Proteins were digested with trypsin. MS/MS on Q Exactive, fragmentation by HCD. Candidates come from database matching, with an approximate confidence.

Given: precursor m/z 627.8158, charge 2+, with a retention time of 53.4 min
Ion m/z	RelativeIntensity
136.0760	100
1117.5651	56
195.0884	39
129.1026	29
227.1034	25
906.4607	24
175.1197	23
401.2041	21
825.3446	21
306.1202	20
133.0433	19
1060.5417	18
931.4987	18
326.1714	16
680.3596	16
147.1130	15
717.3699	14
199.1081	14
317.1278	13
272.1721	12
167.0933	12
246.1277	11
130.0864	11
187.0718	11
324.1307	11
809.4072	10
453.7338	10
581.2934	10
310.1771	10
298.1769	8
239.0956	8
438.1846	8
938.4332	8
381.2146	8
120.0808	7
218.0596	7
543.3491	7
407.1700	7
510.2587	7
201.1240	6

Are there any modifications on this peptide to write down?
Nope.

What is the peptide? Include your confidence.
HGETIWNIER, probability 99%

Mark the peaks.
| m/z | ion |
|---|---|
| 175.1197 | y1 |
| 717.3699 | y5 |
| 931.4987 | y7 |
| 1060.5417 | y8 |
| 1117.5651 | y9 |
| 195.0884 | b2 |
| 324.1307 | b3 |
| 306.1202 | b3-H2O |
| 407.1700 | b4-H2O |
| 167.0933 | a2 |
| 401.2041 | GETI internal |
Another precursor seems to contribute: EGYPEVAEAYK, 2+, precursor 628.30. Ions: y1 147.1130, b2 187.0718, y2 310.1771, y3 381.2146, y4 510.2587, y5 581.2934, y6 680.3596, y7 809.4072, y8 906.4607